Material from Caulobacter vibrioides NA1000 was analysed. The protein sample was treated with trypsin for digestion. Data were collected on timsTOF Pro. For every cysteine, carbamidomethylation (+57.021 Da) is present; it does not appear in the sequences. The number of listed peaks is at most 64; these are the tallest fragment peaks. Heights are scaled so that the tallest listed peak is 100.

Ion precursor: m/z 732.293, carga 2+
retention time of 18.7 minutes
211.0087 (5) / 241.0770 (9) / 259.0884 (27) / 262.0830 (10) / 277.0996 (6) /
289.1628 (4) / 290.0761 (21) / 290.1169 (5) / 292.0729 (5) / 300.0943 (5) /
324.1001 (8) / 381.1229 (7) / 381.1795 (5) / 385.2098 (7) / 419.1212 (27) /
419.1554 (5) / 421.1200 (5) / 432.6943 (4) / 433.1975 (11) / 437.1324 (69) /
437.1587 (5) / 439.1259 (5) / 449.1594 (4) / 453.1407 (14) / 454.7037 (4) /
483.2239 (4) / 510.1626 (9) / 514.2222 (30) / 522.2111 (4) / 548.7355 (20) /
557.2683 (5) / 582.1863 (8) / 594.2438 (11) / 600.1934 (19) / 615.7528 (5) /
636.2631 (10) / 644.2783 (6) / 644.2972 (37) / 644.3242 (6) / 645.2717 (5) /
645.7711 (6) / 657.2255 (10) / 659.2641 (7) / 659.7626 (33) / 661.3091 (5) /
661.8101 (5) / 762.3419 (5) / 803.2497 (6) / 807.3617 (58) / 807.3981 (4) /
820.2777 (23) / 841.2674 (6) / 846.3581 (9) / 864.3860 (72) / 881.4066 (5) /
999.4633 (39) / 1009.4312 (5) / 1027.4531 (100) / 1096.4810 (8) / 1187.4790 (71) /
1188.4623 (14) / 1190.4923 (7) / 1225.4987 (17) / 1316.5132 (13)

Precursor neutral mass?
(m/z − 1.00728) × 2 = 1462.571 Da.

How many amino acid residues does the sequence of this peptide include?
Residue count: 12.

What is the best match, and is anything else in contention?
RVEDGSYGYCEE - secure

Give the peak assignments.
y2 277.0996, y3 437.1324, y4 600.1934, y5 657.2255, y6 820.2777, b5 557.2683, b6 644.2972, b7 807.3617, b8 864.3860, b8++ 432.6943, b9 1027.4531, b9++ 514.2222, b10 1187.4790, b10++ 594.2438, b11 1316.5132, y2-H2O 259.0884, y3-H2O 419.1212, y4-H2O 582.1863, b4-NH3 483.2239, b8-H2O 846.3581, b9-H2O 1009.4312, internal-YC 324.1001, internal-GYC 381.1229, internal-YCE 453.1407, internal-GYCE 510.1626

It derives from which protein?
RNA polymerase-binding transcription factor DksA (dksA, B8H0C0), residues 95 to 106.

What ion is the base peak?
The ion b9 gives the peak at m/z 1027.4531; it corresponds to the first 9 residues (RVEDGSYGY), charge 1+.

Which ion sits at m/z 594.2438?
m/z 594.2438 is assigned as b10++, that is, the first 10 residues (RVEDGSYGYC), charge 2+.

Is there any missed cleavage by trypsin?
The missed-cleavage count is 1, with no cut after R1.